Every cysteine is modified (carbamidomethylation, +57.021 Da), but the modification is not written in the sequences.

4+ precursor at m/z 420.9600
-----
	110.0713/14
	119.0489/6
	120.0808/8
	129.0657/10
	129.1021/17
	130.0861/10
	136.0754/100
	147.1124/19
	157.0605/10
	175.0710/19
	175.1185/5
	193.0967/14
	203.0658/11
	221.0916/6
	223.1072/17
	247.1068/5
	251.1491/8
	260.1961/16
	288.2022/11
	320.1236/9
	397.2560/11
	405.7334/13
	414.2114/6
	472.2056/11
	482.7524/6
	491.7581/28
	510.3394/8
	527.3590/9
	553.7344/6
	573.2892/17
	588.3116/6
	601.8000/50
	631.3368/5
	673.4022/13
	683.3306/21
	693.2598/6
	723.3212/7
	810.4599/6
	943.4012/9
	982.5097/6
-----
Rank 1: INSYGYGDHYIHIK with an M+1 precursor [highly likely]
Modified residues: none
Elemental formula: C78H110N20O22
Calculated mass: 1678.8104 Da
Share of listed intensity explained: 70%
From protein: DnaJ homolog subfamily A member 3, mitochondrial (DNAJA3, Q96EY1)
Residues: 396-409
Stretches of unproven order: I1-S3, G7-D8
Ion assignments: imm. H (110.0713), y1-H2O (129.1021), y1-NH3 (130.0861), imm. Y (136.0754), y1 (147.1124), int YG-CO (193.0967), int YG (221.0916), int IH (251.1491), y2 (260.1961), y3 (397.2560), y6^2 (405.7334), int HYI (414.2114), y8-H2O^2 (482.7524), y8^2 (491.7581), y4 (510.3394), y9^2 (573.2892), y10^2 (601.8000), y5 (673.4022), y11^2 (683.3306), y6 (810.4599), y8 (982.5097)

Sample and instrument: Sampled organism(s): Homo sapiens. The protein sample was treated with trypsin for digestion. Spectra were acquired by HCD fragmentation.